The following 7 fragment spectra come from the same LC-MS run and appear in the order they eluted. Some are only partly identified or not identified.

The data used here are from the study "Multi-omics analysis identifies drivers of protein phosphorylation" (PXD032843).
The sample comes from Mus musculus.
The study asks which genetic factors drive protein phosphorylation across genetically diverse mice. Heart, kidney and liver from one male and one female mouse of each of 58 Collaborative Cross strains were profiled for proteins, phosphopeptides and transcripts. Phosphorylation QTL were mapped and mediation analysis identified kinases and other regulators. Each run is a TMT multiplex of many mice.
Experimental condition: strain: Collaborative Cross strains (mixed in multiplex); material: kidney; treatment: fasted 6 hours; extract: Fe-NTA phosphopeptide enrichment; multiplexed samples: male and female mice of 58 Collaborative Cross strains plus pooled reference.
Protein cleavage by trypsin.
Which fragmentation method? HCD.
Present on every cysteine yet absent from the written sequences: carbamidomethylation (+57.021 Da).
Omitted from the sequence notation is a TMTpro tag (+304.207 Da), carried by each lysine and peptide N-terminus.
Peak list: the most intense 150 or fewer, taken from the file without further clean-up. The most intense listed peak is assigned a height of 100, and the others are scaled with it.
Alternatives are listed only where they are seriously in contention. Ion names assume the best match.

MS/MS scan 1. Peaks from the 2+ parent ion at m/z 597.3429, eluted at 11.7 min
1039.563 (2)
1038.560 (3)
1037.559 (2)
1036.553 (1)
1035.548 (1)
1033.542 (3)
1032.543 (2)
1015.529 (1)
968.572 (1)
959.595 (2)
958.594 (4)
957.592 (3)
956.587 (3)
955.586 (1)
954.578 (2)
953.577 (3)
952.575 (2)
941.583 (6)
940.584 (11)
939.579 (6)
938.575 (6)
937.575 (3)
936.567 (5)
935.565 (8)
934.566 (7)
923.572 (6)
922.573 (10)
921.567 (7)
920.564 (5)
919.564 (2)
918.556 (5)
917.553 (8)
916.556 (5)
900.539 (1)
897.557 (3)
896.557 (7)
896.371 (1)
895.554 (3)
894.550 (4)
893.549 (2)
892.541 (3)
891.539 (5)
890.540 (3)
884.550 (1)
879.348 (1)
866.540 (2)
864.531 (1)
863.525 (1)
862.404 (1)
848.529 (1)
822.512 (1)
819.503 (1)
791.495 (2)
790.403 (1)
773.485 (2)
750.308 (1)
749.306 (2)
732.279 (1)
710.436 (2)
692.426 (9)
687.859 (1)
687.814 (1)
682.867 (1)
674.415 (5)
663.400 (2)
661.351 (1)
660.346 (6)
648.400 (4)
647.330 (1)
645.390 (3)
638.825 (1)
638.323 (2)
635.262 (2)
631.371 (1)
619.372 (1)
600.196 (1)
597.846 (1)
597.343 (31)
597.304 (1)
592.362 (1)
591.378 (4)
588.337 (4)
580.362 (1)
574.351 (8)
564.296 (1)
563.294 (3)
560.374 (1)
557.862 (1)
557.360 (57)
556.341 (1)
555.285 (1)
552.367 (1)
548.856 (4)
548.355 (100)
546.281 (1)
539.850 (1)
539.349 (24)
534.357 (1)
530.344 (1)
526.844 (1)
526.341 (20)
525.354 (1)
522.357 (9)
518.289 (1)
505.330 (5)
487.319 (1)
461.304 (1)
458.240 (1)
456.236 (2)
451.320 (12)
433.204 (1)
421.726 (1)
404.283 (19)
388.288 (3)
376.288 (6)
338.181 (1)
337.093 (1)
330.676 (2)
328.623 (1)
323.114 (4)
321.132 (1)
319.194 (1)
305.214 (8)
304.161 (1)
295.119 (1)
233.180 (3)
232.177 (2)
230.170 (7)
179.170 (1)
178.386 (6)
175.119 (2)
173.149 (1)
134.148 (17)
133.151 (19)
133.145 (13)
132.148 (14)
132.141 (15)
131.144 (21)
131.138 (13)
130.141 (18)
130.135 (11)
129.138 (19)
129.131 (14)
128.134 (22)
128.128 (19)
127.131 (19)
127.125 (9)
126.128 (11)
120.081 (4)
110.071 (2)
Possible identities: not identified

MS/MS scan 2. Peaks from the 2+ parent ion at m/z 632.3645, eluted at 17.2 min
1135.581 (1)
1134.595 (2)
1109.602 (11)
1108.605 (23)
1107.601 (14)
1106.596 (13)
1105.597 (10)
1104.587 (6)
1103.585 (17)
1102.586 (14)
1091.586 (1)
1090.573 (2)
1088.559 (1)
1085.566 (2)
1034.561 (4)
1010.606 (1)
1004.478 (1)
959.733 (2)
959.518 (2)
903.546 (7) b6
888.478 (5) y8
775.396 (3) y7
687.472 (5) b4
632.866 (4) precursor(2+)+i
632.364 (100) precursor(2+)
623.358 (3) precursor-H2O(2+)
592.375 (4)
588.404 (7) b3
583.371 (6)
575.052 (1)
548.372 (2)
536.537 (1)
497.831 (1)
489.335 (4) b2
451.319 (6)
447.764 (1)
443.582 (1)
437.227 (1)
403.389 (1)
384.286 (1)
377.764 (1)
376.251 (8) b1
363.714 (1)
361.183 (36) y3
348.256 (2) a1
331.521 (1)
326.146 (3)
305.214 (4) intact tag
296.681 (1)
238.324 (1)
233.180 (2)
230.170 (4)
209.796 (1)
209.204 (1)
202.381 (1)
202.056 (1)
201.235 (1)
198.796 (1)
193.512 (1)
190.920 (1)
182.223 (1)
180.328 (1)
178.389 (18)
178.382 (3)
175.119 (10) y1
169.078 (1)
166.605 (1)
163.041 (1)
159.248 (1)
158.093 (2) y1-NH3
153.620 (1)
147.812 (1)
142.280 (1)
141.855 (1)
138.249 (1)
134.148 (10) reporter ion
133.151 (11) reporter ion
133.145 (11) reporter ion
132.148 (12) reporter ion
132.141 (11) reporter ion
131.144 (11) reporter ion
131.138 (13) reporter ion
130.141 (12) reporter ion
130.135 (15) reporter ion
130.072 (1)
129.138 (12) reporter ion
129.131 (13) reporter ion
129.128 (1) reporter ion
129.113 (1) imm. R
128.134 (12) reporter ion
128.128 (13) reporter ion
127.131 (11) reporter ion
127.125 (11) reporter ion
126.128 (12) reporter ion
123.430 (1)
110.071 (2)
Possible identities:
1. AIVVTDGER | strong, 90%
PTMs: only the fixed ones; Molecular formula: C48[13C]7H95N13[15N]2O18; Calculated monoisotopic mass: 1262.7155 Da; Explained intensity: 64%; Bond coverage: 6 of 8; From protein: NADP-dependent malic enzyme (Me1, P06801); Species: Mus musculus

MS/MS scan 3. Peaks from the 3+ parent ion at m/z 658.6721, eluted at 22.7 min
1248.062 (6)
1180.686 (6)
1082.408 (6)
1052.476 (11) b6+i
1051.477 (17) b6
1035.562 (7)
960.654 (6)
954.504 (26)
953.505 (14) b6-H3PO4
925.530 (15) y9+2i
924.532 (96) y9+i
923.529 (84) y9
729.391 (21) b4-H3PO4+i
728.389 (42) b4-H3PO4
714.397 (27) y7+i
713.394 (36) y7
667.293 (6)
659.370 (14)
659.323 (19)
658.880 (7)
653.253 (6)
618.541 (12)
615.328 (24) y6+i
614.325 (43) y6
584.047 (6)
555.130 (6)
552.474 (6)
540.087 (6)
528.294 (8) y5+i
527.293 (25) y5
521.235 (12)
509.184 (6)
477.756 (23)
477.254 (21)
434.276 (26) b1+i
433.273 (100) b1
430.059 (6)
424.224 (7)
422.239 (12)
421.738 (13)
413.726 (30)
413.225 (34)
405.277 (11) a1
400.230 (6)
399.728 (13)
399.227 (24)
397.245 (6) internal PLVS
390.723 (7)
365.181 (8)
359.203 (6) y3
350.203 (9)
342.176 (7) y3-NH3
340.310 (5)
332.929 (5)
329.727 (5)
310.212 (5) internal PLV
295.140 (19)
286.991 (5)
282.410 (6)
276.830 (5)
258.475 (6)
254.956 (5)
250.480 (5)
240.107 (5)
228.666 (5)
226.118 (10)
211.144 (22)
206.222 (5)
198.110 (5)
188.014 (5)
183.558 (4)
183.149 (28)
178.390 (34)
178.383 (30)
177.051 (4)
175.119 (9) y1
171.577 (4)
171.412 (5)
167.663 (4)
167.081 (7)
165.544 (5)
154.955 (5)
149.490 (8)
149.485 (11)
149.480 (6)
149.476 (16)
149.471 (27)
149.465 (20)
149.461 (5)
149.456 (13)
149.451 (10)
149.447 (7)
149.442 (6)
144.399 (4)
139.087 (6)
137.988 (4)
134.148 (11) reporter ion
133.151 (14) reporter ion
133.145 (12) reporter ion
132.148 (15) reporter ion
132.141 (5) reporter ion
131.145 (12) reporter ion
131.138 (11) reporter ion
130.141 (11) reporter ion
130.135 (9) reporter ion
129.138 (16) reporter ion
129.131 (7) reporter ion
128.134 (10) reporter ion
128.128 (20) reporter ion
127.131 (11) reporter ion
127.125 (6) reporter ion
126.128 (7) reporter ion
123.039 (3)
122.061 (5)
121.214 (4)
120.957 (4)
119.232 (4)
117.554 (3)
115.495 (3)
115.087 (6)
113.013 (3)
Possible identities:
1. QPES[Phospho]PQPLVSPAPSR | strong, 95%
PTMs: phosphorylation on S4; Molecular formula: C77[13C]7H138N21[15N]2O29P; Calculated monoisotopic mass: 1972.9944 Da; Explained intensity: 50%; Bond coverage: 7 of 14

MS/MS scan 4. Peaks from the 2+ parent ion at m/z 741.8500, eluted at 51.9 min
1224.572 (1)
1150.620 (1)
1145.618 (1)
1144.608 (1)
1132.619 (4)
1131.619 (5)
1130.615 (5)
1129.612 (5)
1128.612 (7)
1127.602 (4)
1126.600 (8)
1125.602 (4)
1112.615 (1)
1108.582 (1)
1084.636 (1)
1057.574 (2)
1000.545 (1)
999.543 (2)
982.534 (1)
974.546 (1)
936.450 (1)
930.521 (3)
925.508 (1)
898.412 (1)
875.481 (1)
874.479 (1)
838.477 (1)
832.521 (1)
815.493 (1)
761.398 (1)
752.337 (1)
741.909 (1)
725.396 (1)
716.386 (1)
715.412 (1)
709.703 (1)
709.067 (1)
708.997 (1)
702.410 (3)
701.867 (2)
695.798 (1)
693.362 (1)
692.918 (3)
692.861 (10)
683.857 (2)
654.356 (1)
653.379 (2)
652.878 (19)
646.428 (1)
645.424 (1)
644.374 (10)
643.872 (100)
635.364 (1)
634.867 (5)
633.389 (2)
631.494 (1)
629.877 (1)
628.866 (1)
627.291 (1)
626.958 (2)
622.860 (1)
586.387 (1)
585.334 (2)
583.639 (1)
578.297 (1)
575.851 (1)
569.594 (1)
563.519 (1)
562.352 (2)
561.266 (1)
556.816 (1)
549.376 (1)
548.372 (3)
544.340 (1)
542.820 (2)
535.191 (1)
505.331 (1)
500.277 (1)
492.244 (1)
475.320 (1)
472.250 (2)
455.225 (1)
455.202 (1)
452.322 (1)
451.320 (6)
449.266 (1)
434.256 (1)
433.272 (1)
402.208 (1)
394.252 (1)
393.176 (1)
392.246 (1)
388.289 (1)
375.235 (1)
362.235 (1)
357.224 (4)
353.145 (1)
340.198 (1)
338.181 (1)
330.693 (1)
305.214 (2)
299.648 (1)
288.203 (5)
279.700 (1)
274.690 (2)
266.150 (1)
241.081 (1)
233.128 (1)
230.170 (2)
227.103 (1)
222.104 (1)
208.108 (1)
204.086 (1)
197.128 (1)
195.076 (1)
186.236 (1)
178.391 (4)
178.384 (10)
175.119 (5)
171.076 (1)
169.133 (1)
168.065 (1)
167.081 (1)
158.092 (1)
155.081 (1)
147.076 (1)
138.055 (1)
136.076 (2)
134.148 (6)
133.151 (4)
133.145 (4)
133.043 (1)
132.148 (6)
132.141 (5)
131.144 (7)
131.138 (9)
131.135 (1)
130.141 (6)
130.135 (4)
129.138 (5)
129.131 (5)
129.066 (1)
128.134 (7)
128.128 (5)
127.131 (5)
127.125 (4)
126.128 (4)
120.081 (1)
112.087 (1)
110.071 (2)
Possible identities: unidentified

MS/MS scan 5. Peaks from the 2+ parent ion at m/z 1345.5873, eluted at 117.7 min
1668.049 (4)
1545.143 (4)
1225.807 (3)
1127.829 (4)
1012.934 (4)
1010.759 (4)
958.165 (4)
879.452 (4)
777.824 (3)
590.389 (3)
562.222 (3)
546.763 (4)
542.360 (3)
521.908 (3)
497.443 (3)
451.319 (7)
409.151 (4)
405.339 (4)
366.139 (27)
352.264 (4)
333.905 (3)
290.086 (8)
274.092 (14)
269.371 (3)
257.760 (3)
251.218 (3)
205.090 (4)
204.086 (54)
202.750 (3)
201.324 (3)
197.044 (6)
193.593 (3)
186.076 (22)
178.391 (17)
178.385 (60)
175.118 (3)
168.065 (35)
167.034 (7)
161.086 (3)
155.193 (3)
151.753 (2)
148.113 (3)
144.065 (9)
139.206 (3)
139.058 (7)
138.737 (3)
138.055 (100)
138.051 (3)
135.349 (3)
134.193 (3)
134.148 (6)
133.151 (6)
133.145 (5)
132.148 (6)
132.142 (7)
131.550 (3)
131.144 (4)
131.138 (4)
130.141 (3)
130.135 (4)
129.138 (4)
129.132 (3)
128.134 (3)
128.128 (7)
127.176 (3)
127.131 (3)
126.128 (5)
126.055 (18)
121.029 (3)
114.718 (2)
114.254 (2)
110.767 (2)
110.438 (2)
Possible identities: no confident match

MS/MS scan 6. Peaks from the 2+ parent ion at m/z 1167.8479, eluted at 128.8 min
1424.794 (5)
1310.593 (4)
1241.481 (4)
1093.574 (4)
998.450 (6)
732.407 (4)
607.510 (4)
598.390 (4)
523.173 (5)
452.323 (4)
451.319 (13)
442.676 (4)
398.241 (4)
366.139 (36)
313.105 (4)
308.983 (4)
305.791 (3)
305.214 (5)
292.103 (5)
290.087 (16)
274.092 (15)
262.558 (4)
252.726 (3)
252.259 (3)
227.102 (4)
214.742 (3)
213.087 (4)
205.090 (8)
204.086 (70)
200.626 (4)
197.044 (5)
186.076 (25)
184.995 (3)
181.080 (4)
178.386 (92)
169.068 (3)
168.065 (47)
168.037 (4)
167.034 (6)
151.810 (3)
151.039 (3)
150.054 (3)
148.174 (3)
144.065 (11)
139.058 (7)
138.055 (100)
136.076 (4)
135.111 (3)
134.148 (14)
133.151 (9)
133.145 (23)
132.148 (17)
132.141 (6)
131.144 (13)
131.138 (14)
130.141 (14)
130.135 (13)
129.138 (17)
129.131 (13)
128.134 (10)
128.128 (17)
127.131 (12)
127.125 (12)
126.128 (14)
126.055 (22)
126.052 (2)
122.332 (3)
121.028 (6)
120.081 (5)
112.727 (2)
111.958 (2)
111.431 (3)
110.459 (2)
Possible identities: no reliable match

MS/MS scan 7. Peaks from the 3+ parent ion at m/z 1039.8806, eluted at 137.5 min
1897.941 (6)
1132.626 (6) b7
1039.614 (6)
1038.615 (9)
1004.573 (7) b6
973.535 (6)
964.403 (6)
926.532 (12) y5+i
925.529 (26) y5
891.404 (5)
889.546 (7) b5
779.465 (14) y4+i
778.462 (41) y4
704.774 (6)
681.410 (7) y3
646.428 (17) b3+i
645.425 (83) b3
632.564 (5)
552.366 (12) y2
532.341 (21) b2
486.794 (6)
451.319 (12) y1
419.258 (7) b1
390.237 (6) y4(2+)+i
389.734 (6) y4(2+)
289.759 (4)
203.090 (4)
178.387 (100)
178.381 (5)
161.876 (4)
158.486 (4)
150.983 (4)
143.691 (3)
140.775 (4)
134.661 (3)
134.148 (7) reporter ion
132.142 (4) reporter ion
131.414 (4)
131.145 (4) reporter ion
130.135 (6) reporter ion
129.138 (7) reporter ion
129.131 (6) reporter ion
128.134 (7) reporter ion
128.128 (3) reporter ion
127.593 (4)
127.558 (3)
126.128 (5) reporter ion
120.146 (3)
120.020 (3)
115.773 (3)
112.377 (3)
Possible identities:
1. NIIPFDQM[Oxidation]TIDDLNEIFPETK | very strong, 99%
PTMs: oxidation on M8; Molecular formula: C128[13C]14H223N27[15N]4O44S; Calculated monoisotopic mass: 3116.6237 Da; Explained intensity: 61%; Bond coverage: 11 of 20; From protein: ATP synthase peripheral stalk subunit d, mitochondrial (Atp5pd, Q9DCX2); Species: Mus musculus